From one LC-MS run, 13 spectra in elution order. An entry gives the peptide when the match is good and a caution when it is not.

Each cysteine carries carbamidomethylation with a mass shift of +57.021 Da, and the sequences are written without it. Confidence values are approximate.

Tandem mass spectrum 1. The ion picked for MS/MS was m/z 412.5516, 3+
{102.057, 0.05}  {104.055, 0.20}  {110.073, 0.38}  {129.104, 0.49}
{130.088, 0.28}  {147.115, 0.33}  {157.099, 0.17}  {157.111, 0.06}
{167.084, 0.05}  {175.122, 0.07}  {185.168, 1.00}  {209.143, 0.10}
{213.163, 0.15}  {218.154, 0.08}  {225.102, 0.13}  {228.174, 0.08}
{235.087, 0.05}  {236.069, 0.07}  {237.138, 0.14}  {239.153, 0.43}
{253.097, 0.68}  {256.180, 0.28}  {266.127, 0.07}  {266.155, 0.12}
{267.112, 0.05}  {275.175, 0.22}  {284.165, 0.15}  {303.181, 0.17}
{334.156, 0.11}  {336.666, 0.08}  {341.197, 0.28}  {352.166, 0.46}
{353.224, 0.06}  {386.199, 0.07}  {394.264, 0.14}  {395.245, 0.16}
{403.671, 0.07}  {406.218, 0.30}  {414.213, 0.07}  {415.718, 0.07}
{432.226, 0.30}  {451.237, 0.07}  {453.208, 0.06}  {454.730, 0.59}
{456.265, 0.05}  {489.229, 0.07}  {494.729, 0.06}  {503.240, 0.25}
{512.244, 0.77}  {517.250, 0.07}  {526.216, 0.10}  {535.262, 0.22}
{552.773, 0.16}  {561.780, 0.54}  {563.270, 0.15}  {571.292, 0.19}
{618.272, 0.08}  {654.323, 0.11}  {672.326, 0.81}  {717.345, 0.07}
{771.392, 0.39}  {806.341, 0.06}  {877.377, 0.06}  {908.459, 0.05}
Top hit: LVDHVHEMGAK, probability 99%
Identified fragments: 102.057 imm E; 104.055 imm M; 110.073 imm H; 129.104 y1-18; 130.088 y1-17; 147.115 y1; 185.168 a2; 209.143 int(HV-28); 213.163 b2; 218.154 y2; 225.102 int(DH-28); 237.138 int(HV); 253.097 int(DH); 267.112 int(HE); 275.175 y3; 336.666 y6^2+; 352.166 int(VDH); 386.199 y7^2+; 406.218 y4; 415.718 b7^2+; 451.237 int(VDHV); 454.730 y8^2+; 489.229 int(DHVH); 503.240 y9-18^2+; 512.244 y9^2+; 517.250 y5-18; 535.262 y5; 552.773 y10-18^2+; 561.780 y10^2+; 672.326 y6; 771.392 y7; 908.459 y8
Apparently also in the isolation window: LRGEDTMEQR, charge 3, m/z 412.21; its peaks: 175.122 y1; 303.181 y2; 432.226 y3; 456.265 b4; 563.270 y4; 571.292 b5

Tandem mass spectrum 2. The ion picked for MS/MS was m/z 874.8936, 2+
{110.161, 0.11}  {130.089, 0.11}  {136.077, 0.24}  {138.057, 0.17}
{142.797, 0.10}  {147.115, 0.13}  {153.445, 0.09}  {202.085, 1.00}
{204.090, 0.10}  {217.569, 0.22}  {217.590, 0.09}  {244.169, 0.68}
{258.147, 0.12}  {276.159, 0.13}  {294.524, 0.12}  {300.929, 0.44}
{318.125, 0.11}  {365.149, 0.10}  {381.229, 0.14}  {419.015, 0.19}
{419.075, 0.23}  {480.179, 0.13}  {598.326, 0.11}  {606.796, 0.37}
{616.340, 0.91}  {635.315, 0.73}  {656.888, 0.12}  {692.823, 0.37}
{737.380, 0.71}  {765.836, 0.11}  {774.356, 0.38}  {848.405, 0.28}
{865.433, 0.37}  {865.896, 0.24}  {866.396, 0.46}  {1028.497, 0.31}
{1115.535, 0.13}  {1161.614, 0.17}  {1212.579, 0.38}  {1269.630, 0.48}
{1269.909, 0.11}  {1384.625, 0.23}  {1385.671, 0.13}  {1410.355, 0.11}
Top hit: SNYDGPSYQGGQNHPK, probability 99%
Identified fragments: 130.089 y1-17; 136.077 imm Y; 147.115 y1; 202.085 b2; 244.169 y2; 365.149 b3; 381.229 y3; 480.179 b4; 606.796 y11^2+; 635.315 y12^2+; 692.823 y13^2+; 737.380 y7; 765.836 y14-17^2+; 774.356 y14^2+; 848.405 y8-17; 865.433 y8; 865.896 p-18^2+; 866.396 p-17^2+; 1028.497 y9; 1115.535 y10; 1212.579 y11; 1269.630 y12; 1384.625 y13

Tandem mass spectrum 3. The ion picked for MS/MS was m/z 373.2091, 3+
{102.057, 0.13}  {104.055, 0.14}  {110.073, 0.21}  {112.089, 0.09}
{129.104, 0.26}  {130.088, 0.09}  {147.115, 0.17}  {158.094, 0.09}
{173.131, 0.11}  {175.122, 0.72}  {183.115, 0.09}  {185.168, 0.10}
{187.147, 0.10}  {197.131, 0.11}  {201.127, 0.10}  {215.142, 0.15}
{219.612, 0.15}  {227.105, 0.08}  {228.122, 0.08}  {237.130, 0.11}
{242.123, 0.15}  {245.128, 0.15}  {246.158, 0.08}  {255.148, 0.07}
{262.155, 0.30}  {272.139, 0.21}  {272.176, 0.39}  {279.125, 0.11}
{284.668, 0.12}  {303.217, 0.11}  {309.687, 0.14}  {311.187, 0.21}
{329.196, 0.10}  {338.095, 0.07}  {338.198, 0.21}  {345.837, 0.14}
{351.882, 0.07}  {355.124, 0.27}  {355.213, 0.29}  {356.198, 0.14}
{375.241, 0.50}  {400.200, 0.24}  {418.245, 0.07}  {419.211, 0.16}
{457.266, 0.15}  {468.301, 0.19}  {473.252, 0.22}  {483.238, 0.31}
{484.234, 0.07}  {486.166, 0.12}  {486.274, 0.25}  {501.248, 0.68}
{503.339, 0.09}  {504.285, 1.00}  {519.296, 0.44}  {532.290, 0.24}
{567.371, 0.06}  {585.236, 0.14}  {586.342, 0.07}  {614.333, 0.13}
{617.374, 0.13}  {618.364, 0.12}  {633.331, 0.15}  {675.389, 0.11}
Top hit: RDQTLEISR, probability 99%
Identified fragments: 102.057 imm E; 112.089 imm R-17; 158.094 y1-17; 173.131 int(IS-28); 175.122 y1; 183.115 int(IS-18); 187.147 int(TL-28); 197.131 int(TL-18); 201.127 int(IS); 215.142 int(TL); 242.123 b4-18^2+; 245.128 y2-17; 262.155 y2; 272.139 b2; 375.241 y3; 400.200 b3; 473.252 a4; 483.238 b4-18; 486.274 y4-18; 501.248 b4; 504.285 y4; 586.342 a5; 614.333 b5; 617.374 y5

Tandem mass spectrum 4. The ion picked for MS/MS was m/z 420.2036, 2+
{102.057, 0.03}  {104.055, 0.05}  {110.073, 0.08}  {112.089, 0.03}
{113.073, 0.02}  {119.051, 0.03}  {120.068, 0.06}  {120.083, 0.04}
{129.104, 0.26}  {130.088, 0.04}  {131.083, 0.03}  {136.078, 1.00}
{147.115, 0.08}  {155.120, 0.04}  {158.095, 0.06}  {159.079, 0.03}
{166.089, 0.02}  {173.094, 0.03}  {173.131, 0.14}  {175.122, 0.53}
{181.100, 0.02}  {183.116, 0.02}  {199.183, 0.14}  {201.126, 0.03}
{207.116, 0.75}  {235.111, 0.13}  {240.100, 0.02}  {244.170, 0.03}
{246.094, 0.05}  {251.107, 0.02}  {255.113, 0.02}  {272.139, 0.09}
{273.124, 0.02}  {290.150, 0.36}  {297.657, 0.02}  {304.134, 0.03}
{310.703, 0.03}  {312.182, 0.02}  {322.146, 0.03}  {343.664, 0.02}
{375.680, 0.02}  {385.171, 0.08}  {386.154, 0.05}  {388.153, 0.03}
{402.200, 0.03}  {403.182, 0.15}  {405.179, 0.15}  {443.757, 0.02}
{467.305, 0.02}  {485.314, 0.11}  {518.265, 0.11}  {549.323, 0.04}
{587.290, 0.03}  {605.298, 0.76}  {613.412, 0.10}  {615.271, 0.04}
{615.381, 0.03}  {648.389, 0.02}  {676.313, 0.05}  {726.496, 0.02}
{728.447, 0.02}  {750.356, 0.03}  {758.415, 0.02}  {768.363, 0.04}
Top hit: AYSIDDR, probability 99%
Identified fragments: 112.089 imm R-17; 136.078 imm Y; 158.095 y1-17; 173.131 int(SI-28); 175.122 y1; 183.116 int(SI-18); 201.126 int(SI); 207.116 a2; 235.111 b2; 251.107 int(YS); 272.139 y2-18; 273.124 y2-17; 290.150 y2; 304.134 b3-18; 322.146 b3; 375.680 y6-18^2+; 388.153 y3-17; 405.179 y3; 518.265 y4; 587.290 y5-18; 605.298 y5; 750.356 y6-18; 768.363 y6

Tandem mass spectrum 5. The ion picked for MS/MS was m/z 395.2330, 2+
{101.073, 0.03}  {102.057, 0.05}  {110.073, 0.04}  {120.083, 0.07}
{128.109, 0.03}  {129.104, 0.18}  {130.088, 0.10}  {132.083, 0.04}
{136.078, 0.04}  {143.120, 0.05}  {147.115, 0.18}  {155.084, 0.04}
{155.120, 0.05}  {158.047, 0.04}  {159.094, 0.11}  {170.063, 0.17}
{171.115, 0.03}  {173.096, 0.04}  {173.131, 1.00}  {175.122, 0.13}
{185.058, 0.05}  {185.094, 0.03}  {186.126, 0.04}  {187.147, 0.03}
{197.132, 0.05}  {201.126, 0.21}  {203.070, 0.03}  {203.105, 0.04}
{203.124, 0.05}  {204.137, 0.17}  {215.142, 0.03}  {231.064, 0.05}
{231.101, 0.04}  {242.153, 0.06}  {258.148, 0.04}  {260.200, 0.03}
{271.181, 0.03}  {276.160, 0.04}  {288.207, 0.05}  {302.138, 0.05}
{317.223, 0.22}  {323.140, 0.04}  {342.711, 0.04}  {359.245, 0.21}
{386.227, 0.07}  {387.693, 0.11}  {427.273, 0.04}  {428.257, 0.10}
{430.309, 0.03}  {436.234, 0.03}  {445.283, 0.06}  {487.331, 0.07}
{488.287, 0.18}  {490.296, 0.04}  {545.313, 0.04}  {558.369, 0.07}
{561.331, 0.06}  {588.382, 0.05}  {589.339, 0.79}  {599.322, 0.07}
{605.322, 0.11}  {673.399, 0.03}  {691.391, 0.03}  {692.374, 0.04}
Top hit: SLTEAIR, probability 98%
Identified fragments: 102.057 imm E; 173.131 a2; 175.122 y1; 187.147 int(LT-28); 197.132 int(LT-18); 201.126 b2; 203.105 int(TE-28); 215.142 int(LT); 231.101 int(TE); 271.181 y2-17; 288.207 y2; 302.138 int(TEA); 342.711 y6-18^2+; 359.245 y3; 386.227 p-18^2+; 488.287 y4; 589.339 y5

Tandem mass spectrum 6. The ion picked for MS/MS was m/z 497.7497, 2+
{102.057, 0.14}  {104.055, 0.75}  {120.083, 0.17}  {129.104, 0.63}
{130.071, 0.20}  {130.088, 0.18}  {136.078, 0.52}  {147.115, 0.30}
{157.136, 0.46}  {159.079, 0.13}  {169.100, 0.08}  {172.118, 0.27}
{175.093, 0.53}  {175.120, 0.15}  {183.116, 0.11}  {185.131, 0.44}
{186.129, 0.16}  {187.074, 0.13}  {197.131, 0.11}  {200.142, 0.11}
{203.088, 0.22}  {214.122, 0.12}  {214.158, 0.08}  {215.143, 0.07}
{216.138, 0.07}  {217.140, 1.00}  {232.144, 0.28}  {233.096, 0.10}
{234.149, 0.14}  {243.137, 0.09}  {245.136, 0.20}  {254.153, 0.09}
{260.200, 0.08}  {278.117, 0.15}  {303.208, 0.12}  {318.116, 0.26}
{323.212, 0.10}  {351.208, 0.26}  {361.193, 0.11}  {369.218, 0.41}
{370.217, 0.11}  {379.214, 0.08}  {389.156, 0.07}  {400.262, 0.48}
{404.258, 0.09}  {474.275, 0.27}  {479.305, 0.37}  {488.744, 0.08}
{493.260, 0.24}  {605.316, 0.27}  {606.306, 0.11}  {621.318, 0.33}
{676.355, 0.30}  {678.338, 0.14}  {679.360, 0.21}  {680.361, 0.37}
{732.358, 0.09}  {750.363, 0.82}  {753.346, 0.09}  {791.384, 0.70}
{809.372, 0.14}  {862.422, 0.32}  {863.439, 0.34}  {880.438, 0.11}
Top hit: MLEQNFGR, probability 99%
Identified fragments: 102.057 imm E; 104.055 imm M; 120.083 imm F; 175.120 y1; 217.140 a2; 232.144 y2; 245.136 b2; 379.214 y3; 488.744 p-18^2+; 493.260 y4; 621.318 y5; 732.358 y6-18; 750.363 y6
Apparently also in the isolation window: MADAMIEGR, charge 2, m/z 497.24; its peaks: 203.088 b2; 318.116 b3; 389.156 b4; 474.275 y4; 605.316 y5; 676.355 y6; 791.384 y7; 862.422 y8

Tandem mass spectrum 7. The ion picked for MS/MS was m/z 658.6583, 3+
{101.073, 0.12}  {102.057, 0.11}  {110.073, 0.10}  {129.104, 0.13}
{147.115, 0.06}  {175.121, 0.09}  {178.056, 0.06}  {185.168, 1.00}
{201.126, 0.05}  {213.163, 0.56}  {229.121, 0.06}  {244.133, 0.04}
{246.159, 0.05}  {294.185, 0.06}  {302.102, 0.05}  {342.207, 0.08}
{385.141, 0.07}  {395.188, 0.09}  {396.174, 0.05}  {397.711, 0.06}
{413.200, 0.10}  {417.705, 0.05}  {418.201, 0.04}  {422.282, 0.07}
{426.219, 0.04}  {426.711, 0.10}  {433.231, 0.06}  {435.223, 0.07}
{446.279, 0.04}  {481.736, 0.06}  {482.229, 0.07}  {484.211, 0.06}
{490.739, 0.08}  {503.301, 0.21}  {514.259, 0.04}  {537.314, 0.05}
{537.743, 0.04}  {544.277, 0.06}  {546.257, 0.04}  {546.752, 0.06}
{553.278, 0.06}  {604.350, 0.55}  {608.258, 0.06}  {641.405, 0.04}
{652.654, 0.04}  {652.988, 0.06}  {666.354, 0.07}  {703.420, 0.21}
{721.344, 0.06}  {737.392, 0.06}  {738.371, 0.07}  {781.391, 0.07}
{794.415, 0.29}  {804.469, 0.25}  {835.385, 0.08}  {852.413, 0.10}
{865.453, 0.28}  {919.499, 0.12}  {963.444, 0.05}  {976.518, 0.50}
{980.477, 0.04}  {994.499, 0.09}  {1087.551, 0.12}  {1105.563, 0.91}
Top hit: QFHPDINQEAGAEDKFK, probability 99%
Identified fragments: 101.073 a1; 102.057 imm E; 110.073 imm H; 129.104 y1-18; 147.115 y1; 294.185 y2; 395.188 b3-18; 396.174 b3-17; 397.711 y7^2+; 413.200 b3; 417.705 b7-18^2+; 418.201 b7-17^2+; 422.282 y3; 426.711 b7^2+; 433.231 y8^2+; 481.736 b8-18^2+; 482.229 b8-17^2+; 490.739 b8^2+; 537.314 y4; 546.257 b9-18^2+; 546.752 b9-17^2+; 608.258 b5-17; 652.654 p-18^3+; 652.988 p-17^3+; 666.354 y5; 721.344 b6-17; 737.392 y6; 738.371 b6; 781.391 y14^2+; 794.415 y7; 835.385 b7-17; 852.413 b7; 865.453 y8; 963.444 b8-17; 980.477 b8; 994.499 y9
Apparently also in the isolation window: LVEGDTVTGTVAR, charge 2, m/z 659.36; its peaks: 175.121 y1; 213.163 b2; 246.159 y2; 342.207 b3; 446.279 y4; 503.301 y5; 514.259 b5; 604.350 y6; 703.420 y7; 804.469 y8; 919.499 y9; 976.518 y10; 1105.563 y11

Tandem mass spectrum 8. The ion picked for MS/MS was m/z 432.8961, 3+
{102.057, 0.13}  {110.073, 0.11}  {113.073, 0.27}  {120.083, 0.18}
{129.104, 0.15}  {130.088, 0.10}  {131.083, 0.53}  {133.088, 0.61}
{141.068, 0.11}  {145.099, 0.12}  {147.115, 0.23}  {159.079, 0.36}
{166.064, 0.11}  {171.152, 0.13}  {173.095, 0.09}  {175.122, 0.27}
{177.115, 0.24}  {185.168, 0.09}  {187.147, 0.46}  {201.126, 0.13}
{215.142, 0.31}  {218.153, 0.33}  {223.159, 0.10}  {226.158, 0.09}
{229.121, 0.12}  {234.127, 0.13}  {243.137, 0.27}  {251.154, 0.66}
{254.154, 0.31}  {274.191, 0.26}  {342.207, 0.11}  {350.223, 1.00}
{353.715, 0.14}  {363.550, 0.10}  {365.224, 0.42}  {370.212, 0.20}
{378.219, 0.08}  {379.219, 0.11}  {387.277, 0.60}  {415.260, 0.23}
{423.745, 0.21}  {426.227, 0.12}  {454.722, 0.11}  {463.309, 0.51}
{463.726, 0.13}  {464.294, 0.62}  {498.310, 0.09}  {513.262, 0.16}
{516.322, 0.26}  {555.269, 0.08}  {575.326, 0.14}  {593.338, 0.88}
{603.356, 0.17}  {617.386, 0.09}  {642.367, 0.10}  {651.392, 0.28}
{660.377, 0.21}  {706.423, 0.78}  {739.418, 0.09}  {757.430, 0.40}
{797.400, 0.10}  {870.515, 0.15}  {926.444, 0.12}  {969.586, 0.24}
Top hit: ATVVEELEHGGR, probability 90%
Identified fragments: 102.057 imm E; 110.073 imm H; 145.099 a2; 173.095 b2; 175.122 y1; 254.154 b3-18; 426.227 y4; 454.722 y8-18^2+; 463.726 y8^2+; 513.262 y9^2+; 555.269 y5; 797.400 y7; 926.444 y8

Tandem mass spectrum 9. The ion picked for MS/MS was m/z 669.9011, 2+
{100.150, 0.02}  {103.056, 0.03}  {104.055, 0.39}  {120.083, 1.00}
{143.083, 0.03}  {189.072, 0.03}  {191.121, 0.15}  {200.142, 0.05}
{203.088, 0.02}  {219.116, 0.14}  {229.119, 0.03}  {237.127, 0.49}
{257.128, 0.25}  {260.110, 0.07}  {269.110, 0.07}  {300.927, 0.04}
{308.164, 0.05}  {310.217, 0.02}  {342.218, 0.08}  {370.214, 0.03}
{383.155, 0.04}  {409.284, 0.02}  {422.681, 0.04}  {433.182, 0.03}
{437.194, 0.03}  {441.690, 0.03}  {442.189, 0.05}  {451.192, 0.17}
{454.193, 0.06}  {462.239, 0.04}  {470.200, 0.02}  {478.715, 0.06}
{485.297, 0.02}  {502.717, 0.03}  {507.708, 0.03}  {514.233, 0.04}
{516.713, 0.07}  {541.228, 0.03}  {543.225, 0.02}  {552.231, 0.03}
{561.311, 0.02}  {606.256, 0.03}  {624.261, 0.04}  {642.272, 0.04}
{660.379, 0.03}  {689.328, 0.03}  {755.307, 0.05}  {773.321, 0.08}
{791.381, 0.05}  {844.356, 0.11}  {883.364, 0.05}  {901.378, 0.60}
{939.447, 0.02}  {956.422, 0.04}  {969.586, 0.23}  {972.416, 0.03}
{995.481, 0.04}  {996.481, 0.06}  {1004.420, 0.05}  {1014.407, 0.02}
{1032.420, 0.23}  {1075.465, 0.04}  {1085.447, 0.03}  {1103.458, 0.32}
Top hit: AANIPVIVVSNNK, probability 90%
Identified fragments: 143.083 b2; 257.128 b3; 342.218 a4; 370.214 b4; 462.239 y4; 485.297 y9^2+; 561.311 y5; 660.379 y6; 969.586 y9

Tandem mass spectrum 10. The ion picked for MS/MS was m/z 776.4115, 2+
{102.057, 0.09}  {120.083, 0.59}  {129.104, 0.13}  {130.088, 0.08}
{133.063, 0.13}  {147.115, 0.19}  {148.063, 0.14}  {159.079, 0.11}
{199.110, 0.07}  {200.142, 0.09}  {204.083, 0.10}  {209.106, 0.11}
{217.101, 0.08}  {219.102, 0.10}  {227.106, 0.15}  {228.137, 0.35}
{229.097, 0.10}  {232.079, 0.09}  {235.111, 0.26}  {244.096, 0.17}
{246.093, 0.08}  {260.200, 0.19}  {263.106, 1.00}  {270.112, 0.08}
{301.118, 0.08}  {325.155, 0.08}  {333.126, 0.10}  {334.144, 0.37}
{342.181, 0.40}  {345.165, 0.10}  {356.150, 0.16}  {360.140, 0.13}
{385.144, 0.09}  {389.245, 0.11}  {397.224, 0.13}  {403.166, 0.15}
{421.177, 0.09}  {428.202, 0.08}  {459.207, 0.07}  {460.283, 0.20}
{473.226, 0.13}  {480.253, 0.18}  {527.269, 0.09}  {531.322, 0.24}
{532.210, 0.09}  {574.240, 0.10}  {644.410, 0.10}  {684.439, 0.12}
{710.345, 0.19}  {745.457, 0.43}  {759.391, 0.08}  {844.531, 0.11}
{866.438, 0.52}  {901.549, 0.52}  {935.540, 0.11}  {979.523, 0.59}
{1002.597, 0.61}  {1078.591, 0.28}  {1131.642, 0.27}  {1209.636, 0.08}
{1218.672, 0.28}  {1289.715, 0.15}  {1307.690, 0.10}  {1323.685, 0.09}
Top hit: FDASETGVTLAAELK, probability 99%
Identified fragments: 102.057 imm E; 120.083 imm F; 129.104 y1-18; 130.088 y1-17; 147.115 y1; 159.079 int(AS); 235.111 a2; 260.200 y2; 263.106 b2; 334.144 b3; 389.245 y3; 403.166 b4-18; 421.177 b4; 460.283 y4; 531.322 y5; 532.210 b5-18; 644.410 y6; 745.457 y7; 844.531 y8; 901.549 y9; 1002.597 y10; 1131.642 y11; 1218.672 y12; 1289.715 y13

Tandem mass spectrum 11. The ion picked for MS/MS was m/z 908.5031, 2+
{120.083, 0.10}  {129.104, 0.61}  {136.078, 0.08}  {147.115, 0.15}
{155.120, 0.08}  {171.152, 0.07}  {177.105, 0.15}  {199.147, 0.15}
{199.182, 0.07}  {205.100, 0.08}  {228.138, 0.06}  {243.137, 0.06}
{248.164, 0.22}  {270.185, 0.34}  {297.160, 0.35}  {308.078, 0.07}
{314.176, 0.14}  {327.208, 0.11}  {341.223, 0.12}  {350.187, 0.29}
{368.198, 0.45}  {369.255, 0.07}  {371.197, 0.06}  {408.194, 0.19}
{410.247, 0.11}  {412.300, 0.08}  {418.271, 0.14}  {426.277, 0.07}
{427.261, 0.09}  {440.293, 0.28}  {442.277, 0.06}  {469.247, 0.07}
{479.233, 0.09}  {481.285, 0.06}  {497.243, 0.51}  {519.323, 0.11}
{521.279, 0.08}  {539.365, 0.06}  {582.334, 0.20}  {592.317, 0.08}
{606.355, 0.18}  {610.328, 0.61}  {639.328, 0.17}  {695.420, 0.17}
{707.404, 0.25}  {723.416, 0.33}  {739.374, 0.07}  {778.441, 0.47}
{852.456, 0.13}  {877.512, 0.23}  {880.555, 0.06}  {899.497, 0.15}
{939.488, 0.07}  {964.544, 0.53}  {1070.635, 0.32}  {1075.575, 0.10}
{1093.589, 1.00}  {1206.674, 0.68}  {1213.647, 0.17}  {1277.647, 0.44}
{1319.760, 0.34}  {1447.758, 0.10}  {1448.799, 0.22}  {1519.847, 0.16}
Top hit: VVAVGLPSETM(+15.99)DLEIVK, probability 90%
Identified fragments: 129.104 y1-18; 147.115 y1; 171.152 a2; 199.147 b2; 270.185 b3; 369.255 b4; 426.277 b5; 539.365 b6; 639.328 y11^2+; 899.497 p-18^2+; 1213.647 y11-64; 1277.647 y11; 1447.758 y13

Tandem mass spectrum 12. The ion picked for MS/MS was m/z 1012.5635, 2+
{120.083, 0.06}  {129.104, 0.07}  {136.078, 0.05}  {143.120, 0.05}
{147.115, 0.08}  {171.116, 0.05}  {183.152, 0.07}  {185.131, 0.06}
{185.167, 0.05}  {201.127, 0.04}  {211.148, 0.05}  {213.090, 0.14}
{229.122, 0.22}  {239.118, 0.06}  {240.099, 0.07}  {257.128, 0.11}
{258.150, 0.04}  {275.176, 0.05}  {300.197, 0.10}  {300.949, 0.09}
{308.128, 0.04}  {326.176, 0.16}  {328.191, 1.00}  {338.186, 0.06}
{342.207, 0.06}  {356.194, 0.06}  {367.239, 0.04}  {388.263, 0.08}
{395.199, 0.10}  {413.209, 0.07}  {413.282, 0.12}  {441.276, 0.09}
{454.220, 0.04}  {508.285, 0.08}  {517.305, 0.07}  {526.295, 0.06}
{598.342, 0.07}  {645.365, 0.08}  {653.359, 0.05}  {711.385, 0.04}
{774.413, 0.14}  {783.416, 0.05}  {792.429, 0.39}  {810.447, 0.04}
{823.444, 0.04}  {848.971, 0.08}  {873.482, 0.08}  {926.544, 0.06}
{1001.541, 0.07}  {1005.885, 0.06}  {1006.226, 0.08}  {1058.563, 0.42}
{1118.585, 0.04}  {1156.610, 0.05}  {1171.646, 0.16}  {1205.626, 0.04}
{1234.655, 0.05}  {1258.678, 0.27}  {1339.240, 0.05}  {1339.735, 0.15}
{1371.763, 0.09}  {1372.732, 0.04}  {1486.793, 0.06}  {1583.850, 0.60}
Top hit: LDVLPDLSIGQVEQELQK, probability 50% / LDVLPDLSLGQVEQELQK, probability 50%
Identified fragments for the first candidate: 129.104 y1-18; 143.120 int(IG-28); 147.115 y1; 171.116 int(IG); 183.152 int(LP-28); 201.127 a2; 211.148 int(LP); 213.090 int(PD); 229.122 b2; 258.150 y2-17; 275.176 y2; 300.197 a3; 326.176 int(LPD); 328.191 b3; 388.263 y3; 413.209 int(PDLS); 413.282 a4; 441.276 b4; 517.305 y4; 526.295 int(PDLSI); 645.365 y5; 653.359 b6; 774.413 y6; 783.416 y14-18^2+; 792.429 y14^2+; 848.971 y15^2+; 873.482 y7; 1001.541 y8; 1058.563 y9; 1171.646 y10; 1258.678 y11; 1371.763 y12; 1486.793 y13; 1583.850 y14

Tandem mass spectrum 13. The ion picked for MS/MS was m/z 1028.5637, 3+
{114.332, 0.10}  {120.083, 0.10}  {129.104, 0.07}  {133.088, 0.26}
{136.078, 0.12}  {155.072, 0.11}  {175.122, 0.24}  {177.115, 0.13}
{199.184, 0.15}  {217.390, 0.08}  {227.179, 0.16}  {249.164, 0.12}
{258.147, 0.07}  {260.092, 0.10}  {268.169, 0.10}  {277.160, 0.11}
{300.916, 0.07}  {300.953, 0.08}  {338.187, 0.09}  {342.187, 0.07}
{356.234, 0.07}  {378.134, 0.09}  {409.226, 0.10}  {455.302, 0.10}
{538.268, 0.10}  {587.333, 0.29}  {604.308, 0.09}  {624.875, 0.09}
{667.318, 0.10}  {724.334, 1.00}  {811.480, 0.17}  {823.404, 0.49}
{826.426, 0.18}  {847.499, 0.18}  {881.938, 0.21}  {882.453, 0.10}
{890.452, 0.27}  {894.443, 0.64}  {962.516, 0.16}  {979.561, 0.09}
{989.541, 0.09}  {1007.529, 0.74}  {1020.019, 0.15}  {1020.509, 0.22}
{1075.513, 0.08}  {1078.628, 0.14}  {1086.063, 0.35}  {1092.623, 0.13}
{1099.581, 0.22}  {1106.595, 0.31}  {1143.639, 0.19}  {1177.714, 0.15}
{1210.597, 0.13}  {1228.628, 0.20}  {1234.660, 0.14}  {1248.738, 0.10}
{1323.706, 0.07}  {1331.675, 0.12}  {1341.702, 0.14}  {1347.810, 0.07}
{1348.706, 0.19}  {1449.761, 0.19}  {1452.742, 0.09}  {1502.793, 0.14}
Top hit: GKGIVLNEPAVVAVDTATNQVLAVGEEAYR, probability 99%
Identified fragments: 136.078 imm Y; 175.122 y1; 268.169 int(PAV); 338.187 y2; 356.234 b4; 409.226 y3; 455.302 b5; 538.268 y4; 624.875 b13^2+; 667.318 y5; 724.334 y6; 811.480 b8; 823.404 y7; 894.443 y8; 979.561 b10; 989.541 b20^2+; 1007.529 y9; 1078.628 b11; 1106.595 y10; 1177.714 b12; 1234.660 y11; 1248.738 b13; 1331.675 y12-17; 1347.810 b14; 1348.706 y12; 1449.761 y13; 1502.793 y14-18

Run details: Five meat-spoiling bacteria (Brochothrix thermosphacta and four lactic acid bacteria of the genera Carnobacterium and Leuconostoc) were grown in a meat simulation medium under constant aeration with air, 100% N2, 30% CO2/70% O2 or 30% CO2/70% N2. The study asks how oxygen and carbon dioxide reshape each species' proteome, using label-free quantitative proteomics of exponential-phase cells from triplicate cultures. Sample conditions: material: bacterial cells; medium: meat simulation medium; time: exponential growth phase. Digestion of the proteins employed trypsin. For these measurements the instrument was Q Exactive HF-X and fragmentation was done by HCD.